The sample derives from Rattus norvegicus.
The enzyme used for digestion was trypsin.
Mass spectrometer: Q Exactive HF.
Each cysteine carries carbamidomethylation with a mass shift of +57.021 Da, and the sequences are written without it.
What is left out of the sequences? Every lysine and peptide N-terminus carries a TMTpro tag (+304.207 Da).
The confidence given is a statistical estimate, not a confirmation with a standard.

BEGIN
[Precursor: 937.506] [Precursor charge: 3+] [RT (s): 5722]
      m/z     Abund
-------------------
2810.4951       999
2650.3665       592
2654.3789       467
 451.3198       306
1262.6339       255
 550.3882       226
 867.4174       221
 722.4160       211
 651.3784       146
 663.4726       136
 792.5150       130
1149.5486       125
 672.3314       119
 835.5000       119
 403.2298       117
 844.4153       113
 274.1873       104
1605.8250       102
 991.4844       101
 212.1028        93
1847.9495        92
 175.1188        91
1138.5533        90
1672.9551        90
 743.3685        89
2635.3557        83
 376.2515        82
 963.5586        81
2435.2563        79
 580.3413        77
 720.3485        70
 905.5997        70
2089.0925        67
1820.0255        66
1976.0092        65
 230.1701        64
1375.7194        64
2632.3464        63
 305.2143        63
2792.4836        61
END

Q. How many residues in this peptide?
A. Length: 21 residues.

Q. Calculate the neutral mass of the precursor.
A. Mass (neutral) 2809.496 Da, computed as (m/z − 1.00728) × 3.

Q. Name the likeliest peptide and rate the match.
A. GDEGGFAPNILENSEALELVK (firm, 99%)

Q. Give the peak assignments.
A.
* 305.21 = cleaved tag
* 451.32 = y1
* 550.39 = y2
* 663.47 = y3
* 720.35 = b5
* 792.52 = y4
* 867.42 = b6
* 905.60 = y5
* 1149.55 = b9
* 1262.63 = b10
* 1375.72 = b11
* 2810.50 = parent

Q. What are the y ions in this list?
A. y1, y2, y3, y4 and y5.

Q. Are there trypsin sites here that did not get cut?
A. None.

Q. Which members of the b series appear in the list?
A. b5, b6, b9, b10 and b11.

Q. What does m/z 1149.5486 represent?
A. m/z 1149.5486 is assigned as b9, that is, the first 9 residues (GDEGGFAPN), charge 1+.